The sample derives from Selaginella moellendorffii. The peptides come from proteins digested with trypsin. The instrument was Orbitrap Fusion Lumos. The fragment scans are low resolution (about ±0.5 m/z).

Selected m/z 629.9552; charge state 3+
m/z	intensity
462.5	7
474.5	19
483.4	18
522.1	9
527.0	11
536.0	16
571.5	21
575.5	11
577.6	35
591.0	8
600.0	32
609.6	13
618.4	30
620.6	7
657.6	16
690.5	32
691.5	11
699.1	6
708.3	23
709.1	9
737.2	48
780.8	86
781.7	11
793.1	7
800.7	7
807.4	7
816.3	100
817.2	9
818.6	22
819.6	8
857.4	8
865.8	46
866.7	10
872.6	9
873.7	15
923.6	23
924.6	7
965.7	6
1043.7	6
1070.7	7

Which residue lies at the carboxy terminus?
Arginine (R)

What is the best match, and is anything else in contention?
{"ASHSFYTEFQDTGLER": "99%"}

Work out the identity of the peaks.
y4 at 474.5 | y5 at 575.5 | y6 at 690.5 | y7 at 818.6 | y8 at 965.7 | y8^2 at 483.4 | y14^2 at 865.8 | y14^3 at 577.6 | b8 at 923.6 | b8^2 at 462.5 | b9 at 1070.7 | b9^2 at 536.0 | b10^2 at 600.0 | b11^2 at 657.6 | b12^2 at 708.3 | b14^2 at 793.1 | b9-18^2 at 527.0 | b10-18^2 at 591.0 | b12-18^2 at 699.1 | y6 13C at 691.5 | y7 13C at 819.6 | b8 13C at 924.6